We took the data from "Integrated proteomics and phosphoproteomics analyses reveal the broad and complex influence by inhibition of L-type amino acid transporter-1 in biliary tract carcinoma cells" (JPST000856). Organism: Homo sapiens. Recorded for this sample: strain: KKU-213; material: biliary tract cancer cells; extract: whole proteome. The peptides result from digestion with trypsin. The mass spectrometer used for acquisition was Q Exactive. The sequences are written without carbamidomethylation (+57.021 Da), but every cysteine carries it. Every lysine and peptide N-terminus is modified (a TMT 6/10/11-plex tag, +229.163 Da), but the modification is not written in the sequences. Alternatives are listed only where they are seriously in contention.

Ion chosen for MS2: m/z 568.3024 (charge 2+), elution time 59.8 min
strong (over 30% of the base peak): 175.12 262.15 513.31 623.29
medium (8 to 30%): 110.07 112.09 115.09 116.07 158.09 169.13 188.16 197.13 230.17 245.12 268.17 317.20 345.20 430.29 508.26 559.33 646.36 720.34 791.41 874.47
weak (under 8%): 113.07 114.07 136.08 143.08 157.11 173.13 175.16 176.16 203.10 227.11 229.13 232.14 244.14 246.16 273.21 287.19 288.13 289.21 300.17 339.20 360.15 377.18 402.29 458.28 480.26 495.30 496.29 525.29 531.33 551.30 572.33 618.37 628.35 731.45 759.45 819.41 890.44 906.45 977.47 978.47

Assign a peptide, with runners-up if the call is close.
1) DYDPVAAR | 99%

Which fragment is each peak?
[(112.09, "immonium R-NH3"), (115.09, "internal AA-CO"), (136.08, "immonium Y"), (143.08, "internal AA"), (157.11, "y1-H2O"), (158.09, "y1-NH3"), (169.13, "internal PV-CO"), (175.12, "y1"), (197.13, "internal PV"), (229.13, "y2-NH3"), (230.17, "tag ion"), (246.16, "y2"), (268.17, "internal PVA"), (300.17, "y3-NH3"), (317.20, "a1"), (339.20, "internal PVAA"), (345.20, "b1"), (480.26, "a2"), (496.29, "y5-NH3"), (508.26, "b2"), (513.31, "y5"), (623.29, "b3"), (720.34, "b4"), (791.41, "y7"), (819.41, "b5"), (890.44, "b6")]

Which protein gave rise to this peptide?
Microtubule-associated protein RP/EB family member 1 (MAPRE1, Q15691), residues 123 to 130.